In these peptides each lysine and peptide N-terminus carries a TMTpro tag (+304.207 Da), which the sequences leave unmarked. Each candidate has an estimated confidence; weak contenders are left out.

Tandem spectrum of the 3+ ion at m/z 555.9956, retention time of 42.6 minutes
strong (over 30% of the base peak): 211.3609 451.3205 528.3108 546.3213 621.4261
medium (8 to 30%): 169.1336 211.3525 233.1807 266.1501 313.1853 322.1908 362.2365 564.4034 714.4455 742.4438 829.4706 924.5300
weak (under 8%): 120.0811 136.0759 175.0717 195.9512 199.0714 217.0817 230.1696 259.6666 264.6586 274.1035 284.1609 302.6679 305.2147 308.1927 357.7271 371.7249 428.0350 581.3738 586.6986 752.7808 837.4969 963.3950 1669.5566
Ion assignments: [(451.3205, "y1"), (564.4034, "y2"), (621.4261, "y3"), (837.4969, "y5"), (924.5300, "y6"), (362.2365, "b1"), (546.3213, "b3"), (742.4438, "b5"), (829.4706, "b6"), (528.3108, "b3-18"), (714.4455, "a5"), (175.0717, "int. SS"), (199.0714, "int. SE-18"), (217.0817, "int. SE"), (266.1501, "int. SPV-18"), (274.1035, "int. SEG"), (284.1609, "int. SPV"), (305.2147, "whole tag")]
Putative peptide: GPSPVSSEGIK
P(correct): 0.99
Next best: none in contention
PTMs: only the fixed ones
Mass error: +3.3 ppm
Cleavages seen: 7 of 10
Neutral mass: 1664.965 Da
Order taken from the database: P2-S3, P4-V5, S7-E8

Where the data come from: The origin of the sample is Mus musculus. Digestion: trypsin. Fragment spectra were generated by HCD and measured on Q Exactive HF-X.